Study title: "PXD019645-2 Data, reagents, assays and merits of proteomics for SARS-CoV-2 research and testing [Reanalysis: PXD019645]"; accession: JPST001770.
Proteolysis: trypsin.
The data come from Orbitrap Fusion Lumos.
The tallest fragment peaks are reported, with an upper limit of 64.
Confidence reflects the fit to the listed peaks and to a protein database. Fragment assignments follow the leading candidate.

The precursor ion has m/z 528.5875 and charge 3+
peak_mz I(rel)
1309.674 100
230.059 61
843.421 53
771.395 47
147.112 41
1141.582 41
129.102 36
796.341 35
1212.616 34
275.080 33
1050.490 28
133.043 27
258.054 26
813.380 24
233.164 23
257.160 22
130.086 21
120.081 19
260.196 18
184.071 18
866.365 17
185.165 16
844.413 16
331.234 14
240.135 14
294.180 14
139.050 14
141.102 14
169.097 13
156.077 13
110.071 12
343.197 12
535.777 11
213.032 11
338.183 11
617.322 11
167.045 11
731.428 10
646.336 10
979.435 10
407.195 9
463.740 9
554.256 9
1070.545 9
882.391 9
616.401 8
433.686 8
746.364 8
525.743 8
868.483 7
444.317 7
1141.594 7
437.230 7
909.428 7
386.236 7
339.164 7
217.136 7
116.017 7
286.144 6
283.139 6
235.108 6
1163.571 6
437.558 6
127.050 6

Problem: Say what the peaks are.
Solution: 147.112 y1; 260.196 y2; 331.234 y3; 444.317 y4; 616.401 y6; 731.428 y7; 868.483 y8; 1070.545 y10; 535.777 y10++; 1141.582 y11; 1212.616 y12; 1309.674 y13; 437.230 y13+++; 275.080 b2; 129.102 y1-H2O; 130.086 y1-NH3; 646.336 y13-H2O++; 258.054 b2-NH3; 133.043 a1; 240.135 int PAA; 283.139 int NPA; 110.071 imm. H

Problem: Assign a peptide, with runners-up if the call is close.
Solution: C(+57.02)NPAASDHDTAIALK
ID confidence: almost certain, 99%